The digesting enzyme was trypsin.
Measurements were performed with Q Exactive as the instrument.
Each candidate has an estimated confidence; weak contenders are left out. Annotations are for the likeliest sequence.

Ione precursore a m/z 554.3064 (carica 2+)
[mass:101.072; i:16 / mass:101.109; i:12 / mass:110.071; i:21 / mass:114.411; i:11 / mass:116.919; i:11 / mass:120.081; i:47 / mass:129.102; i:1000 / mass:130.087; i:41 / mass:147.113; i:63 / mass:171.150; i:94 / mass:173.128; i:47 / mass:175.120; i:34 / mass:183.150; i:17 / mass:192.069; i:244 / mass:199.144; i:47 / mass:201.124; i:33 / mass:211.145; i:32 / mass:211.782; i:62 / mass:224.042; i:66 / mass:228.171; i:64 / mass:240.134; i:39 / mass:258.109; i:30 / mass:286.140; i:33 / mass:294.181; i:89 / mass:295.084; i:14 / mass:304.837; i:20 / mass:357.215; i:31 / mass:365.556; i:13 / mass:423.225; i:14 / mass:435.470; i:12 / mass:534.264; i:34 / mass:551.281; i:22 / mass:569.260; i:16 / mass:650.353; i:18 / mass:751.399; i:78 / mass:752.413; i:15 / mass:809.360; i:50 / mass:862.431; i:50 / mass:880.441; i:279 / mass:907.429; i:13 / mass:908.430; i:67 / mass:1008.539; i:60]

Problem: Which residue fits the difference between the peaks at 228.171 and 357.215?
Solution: Between the peaks lies a gap of 129.044, matching glutamate (E), for which the residue mass is 129.043.

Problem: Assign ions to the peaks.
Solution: 101.072 -> immonium Q, 101.109 -> immonium K, 120.081 -> immonium F, 129.102 -> y(1)-H2O, 130.087 -> y(1)-NH3, 147.113 -> y(1), 211.145 -> b(2)-NH3, 228.171 -> b(2), 294.181 -> y(2), 357.215 -> b(3), 423.225 -> y(3), 551.281 -> y(4), 650.353 -> y(5), 751.399 -> y(6), 862.431 -> y(7)-H2O, 880.441 -> y(7), 1008.539 -> y(8)

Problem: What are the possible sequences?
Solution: VKETVQEFK
Confidence: confident

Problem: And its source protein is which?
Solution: NADPH dehydrogenase (namA, P54550), residues 139 to 147.

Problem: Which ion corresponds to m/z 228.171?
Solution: That's b(2) at m/z 228.171, in other words the first 2 residues (VK), charge 1+.